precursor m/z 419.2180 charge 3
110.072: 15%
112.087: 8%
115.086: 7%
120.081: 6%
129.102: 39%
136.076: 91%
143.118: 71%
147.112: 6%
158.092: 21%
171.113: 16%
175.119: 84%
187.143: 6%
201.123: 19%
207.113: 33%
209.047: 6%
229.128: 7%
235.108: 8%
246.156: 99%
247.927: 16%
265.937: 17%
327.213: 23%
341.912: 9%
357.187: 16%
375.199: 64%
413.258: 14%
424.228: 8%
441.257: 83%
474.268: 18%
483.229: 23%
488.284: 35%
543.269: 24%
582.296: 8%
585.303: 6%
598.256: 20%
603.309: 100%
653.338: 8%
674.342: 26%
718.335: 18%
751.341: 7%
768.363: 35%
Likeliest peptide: AVRNPDDLEAR, probability 0.99
PTMs: none | Elemental formula: C51H86N18O19 | Theoretical neutral mass: 1254.6317 Da | Mass error: +0.4 ppm | Explained intensity: 69% | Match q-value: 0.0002 | From protein: Hydroxyacid-oxoacid transhydrogenase, mitochondrial (ADHFE1, Q8IWW8) | Taxon: Homo sapiens
Fragment assignments: 112.087 imm(R-NH3) | 143.118 a2 | 158.092 y1-NH3 | 171.113 b2 | 175.119 y1 | 229.128 y2-NH3 | 246.156 y2 | 327.213 b3 | 357.187 y3-H2O | 375.199 y3 | 413.258 a4 | 424.228 b4-NH3 | 441.257 b4 | 483.229 internal RNPD | 488.284 y4 | 543.269 y9 2+ | 585.303 y5-H2O | 603.309 y5 | 653.338 b6 | 718.335 y6 | 751.341 b7-NH3 | 768.363 b7

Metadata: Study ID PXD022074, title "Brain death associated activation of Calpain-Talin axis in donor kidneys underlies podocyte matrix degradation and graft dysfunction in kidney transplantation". The biological material was derived from Homo sapiens. Experimental condition: run type: fraction series; material: kidney cortex biopsy, pooled; fraction: gel slice 14. The protease used was trypsin. Data were collected on Q Exactive HF.